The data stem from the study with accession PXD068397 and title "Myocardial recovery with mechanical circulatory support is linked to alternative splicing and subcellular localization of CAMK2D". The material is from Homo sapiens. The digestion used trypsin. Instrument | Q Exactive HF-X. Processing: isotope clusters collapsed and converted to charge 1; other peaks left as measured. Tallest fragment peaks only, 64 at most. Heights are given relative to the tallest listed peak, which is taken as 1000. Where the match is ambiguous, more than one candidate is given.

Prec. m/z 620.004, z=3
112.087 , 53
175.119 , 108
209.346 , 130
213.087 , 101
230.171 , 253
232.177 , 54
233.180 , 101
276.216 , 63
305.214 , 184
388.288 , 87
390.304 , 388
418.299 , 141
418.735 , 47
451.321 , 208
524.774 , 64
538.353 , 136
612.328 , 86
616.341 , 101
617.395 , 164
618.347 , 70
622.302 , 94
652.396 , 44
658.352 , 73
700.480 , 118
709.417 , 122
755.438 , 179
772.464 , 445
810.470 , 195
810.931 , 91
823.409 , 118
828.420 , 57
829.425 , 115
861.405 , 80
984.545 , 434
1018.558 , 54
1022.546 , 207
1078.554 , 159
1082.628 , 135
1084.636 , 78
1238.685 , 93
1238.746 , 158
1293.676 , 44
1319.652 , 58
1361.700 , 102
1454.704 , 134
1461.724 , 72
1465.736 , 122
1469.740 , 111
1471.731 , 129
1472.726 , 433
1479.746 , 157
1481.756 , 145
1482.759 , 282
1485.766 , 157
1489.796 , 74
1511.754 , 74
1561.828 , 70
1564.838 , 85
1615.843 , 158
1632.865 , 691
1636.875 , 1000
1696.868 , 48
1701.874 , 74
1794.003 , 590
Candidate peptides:
1) [TMTpro]-IM[Oxidation]RDPDTGNSK[TMTpro]	99%
Mods: a TMTpro tag on the N-terminus, oxidation on M2 and a TMTpro tag on K11
Chemical formula: C65[13C]14H134N18[15N]4O26S
Explained intensity: 26%
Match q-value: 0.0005
Protein match: Splicing factor 3B subunit 4 (SF3B4, Q15427)
Residues: 132-142
Species: Homo sapiens
Observed mass: 1856.990 Da
Order not shown by the fragments: R3-D4, P5-D6
Assignments:
112.087 , 53 immonium R-17
175.119 , 108 ?
209.346 , 130 ?
213.087 , 101 ?
230.171 , 253 ?
232.177 , 54 ?
233.180 , 101 ?
276.216 , 63 ?
305.214 , 184 cleaved tag
388.288 , 87 ?
390.304 , 388 a1
418.299 , 141 b1
418.735 , 47 b4^2+
451.321 , 208 y1
524.774 , 64 b6^2+
538.353 , 136 y2
612.328 , 86 ?
616.341 , 101 ?
617.395 , 164 ?
618.347 , 70 ?
622.302 , 94 ?
652.396 , 44 y3
658.352 , 73 ?
700.480 , 118 ?
709.417 , 122 y4
755.438 , 179 ?
772.464 , 445 b4-64
810.470 , 195 y5
810.931 , 91 ?
823.409 , 118 ?
828.420 , 57 ?
829.425 , 115 ?
861.405 , 80 ?
984.545 , 434 b6-64
1018.558 , 54 ?
1022.546 , 207 y7
1078.554 , 159 ?
1082.628 , 135 ?
1084.636 , 78 ?
1238.685 , 93 ?
1238.746 , 158 ?
1293.676 , 44 y9
1319.652 , 58 ?
1361.700 , 102 ?
1454.704 , 134 ?
1461.724 , 72 ?
1465.736 , 122 ?
1469.740 , 111 ?
1471.731 , 129 ?
1472.726 , 433 ?
1479.746 , 157 ?
1481.756 , 145 ?
1482.759 , 282 ?
1485.766 , 157 ?
1489.796 , 74 ?
1511.754 , 74 ?
1561.828 , 70 ?
1564.838 , 85 ?
1615.843 , 158 ?
1632.865 , 691 ?
1636.875 , 1000 ?
1696.868 , 48 ?
1701.874 , 74 ?
1794.003 , 590 ?